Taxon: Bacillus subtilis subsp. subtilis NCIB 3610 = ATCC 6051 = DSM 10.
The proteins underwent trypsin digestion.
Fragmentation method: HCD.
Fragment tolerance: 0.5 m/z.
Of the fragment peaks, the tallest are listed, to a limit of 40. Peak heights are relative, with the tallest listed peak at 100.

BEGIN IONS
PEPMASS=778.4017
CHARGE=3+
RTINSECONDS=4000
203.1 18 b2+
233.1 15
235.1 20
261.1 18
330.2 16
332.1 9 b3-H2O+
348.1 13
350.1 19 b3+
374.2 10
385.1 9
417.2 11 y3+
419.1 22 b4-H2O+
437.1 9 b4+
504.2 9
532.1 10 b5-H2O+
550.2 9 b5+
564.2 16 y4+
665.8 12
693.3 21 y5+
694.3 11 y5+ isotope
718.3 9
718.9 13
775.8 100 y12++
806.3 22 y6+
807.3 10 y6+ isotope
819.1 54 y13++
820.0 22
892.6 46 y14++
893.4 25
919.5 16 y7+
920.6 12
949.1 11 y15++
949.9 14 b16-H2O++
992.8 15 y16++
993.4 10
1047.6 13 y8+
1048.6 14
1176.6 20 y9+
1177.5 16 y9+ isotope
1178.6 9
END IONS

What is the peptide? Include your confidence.
SDFSLFSPYLEQLIEFNKR, almost certain, 99%

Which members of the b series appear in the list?
b2, b3, b4 and b5.